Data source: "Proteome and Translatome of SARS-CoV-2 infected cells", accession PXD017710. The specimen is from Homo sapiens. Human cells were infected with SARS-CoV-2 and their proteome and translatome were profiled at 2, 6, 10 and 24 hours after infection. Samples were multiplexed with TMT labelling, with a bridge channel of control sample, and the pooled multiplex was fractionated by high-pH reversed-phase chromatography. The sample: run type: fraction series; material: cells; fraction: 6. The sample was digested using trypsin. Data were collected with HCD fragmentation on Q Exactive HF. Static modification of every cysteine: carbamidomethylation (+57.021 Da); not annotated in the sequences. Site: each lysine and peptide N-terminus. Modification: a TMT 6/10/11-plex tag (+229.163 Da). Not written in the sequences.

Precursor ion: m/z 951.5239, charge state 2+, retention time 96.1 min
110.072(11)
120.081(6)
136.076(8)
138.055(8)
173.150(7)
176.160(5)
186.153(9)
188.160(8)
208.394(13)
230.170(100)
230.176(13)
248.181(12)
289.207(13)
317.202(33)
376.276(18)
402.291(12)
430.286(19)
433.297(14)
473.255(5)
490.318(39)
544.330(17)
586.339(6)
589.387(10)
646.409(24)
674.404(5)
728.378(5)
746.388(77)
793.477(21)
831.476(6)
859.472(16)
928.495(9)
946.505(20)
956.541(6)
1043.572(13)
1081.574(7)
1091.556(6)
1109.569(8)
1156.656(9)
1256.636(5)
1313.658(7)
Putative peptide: SLNSDISYFGVGGK (99%)
Formula: C80[13C]8H138N18[15N]2O26 | Theoretical neutral mass: 1901.0300 Da | Error: +1.7 ppm | Explained intensity: 84% | Protein match: Structural maintenance of chromosomes flexible hinge domain-containing protein 1 (SMCHD1, A6NHR9) | Location: 227-240 | Species: Homo sapiens | Order not fixed by the main ion series: S4-D5
Ion assignments: 120.081 -> imm(F), 136.076 -> imm(Y), 230.170 -> cleaved tag, 289.207 -> a1, 317.202 -> b1, 376.276 -> y1, 402.291 -> a2, 430.286 -> b2, 433.297 -> y2, 490.318 -> y3, 544.330 -> b3, 589.387 -> y4, 646.409 -> y5, 728.378 -> b5-H2O, 746.388 -> b5, 793.477 -> y6, 831.476 -> a6, 859.472 -> b6, 928.495 -> b7-H2O, 946.505 -> b7, 956.541 -> y7, 1043.572 -> y8, 1081.574 -> a8, 1091.556 -> b8-H2O, 1109.569 -> b8, 1156.656 -> y9, 1256.636 -> b9, 1313.658 -> b10